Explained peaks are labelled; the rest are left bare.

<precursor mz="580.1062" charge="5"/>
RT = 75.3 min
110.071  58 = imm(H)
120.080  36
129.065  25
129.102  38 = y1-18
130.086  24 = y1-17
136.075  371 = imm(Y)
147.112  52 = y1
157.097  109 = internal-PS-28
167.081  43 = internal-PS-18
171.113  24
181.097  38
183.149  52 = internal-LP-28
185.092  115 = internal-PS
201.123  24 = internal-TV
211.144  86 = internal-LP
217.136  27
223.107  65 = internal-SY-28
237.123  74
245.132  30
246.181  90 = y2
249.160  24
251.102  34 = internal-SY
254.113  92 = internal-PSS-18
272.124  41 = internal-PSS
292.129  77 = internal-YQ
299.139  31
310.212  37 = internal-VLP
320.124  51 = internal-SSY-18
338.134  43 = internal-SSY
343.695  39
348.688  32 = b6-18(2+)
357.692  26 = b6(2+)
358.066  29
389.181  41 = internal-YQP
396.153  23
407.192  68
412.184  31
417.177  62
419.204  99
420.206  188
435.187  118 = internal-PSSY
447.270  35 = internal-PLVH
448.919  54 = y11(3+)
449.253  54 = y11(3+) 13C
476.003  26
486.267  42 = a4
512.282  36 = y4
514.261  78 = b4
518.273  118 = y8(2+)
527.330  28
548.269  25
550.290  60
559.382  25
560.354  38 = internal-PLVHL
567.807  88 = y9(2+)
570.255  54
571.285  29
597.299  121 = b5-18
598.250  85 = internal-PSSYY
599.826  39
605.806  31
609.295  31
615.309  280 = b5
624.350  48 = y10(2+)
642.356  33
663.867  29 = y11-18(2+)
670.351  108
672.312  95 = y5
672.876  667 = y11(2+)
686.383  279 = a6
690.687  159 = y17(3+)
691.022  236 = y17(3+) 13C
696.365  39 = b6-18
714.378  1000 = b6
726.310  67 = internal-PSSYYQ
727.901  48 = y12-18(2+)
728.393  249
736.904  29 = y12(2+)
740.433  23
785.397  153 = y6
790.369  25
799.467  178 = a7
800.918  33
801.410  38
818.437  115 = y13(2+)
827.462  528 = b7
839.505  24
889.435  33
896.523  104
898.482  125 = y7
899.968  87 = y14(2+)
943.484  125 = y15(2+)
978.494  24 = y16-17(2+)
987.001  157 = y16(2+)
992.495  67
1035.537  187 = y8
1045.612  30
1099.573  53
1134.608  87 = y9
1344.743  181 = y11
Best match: LRDETVLPSSYYQPLVHLLC[Carbamidomethyl]HEVK [almost certain]
Monoisotopic mass: 2895.4953 Da | Intensity explained: 79% | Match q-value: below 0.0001 | Residues the ladder does not order: L1-E4, H21-E22

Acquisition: Species: Homo sapiens. Conditions of this sample: strain: U2OS; material: cells; genotype: overexpression of TMEM55B-GFP; extract: GFP immunoprecipitation, gel bands. Proteolysis was carried out with trypsin. MS instrument: Orbitrap Fusion Lumos | fragmentation: HCD.